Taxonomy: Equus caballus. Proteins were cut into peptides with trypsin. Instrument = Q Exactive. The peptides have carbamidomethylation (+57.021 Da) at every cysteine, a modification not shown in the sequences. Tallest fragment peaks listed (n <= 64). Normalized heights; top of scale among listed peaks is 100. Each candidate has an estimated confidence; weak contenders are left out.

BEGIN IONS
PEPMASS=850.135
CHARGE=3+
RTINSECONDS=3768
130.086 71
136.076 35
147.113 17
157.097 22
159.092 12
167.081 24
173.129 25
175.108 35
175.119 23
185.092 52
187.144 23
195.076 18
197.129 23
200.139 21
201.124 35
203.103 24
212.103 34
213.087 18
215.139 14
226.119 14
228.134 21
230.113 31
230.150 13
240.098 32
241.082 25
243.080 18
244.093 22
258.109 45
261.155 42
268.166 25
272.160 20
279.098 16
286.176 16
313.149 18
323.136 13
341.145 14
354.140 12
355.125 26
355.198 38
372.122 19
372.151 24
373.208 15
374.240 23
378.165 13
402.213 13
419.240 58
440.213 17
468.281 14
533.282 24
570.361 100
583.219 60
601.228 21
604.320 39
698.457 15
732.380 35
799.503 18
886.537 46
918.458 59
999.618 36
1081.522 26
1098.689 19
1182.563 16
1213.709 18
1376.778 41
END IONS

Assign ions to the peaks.
y_1+ 147.113 | y_2+ 261.155 | y_3+ 374.240 | y_5+ 570.361 | y_6+ 698.457 | y_7+ 799.503 | y_8+ 886.537 | y_9+ 999.618 | y_10+ 1098.689 | y_11+ 1213.709 | y_12+ 1376.778 | b_2+ 203.103 | y_1-NH3+ 130.086 | b_2-H2O+ 185.092 | b_3-H2O+ 313.149 | a_2+ 175.108 | internal LAT-H2O 268.166 | internal SLA 272.160 | internal LAT 286.176 | internal QEN-H2O 354.140 | internal QEN 372.151 | internal SLAT 373.208 | internal YDV 378.165 | Y immonium 136.076

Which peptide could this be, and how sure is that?
1. TTQENISLATIYDVLSTKPVLNK, 99%
Apparently also in the isolation window: QMEQTYWQANPFR, charge 2, m/z 849.89; its peaks: y_1+ 175.119 | y_3+ 419.240 | y_4+ 533.282 | y_5+ 604.320 | y_6+ 732.380 | y_7+ 918.458 | y_8+ 1081.522 | y_9+ 1182.563